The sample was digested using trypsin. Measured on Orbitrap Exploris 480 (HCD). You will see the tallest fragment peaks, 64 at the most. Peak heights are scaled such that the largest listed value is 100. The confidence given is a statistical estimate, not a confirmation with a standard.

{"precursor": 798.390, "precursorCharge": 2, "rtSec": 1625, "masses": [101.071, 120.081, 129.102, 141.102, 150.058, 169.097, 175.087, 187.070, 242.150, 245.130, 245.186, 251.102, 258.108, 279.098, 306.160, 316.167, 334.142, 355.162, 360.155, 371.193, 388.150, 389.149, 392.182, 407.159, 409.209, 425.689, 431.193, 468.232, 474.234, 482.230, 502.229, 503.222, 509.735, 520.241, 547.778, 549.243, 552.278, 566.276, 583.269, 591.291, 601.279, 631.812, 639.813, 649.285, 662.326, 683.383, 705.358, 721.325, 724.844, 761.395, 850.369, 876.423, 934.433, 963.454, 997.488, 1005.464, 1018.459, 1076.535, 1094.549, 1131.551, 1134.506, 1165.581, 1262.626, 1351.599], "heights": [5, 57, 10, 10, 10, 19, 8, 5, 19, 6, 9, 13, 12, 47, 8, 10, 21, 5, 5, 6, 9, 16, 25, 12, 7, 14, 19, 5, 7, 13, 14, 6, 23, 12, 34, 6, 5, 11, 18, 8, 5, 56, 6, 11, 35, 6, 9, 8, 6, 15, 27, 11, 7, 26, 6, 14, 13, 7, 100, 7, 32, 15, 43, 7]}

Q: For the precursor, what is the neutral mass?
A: 1594.765 Da. Working: subtract the proton mass 1.00728 from the m/z, then multiply by 2.

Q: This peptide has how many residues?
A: 13 amino acid residues.

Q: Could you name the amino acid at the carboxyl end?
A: R = arginine.

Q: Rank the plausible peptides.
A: FWKEEDVPGGFER - fairly high

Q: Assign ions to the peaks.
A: immonium F 120.081, a2 306.160, internal GFE 334.142, b4 591.291, y6 662.326, y12 2+ 724.844, y7 761.395, y8 876.423, b7 934.433, y9 1005.464, y10 1134.506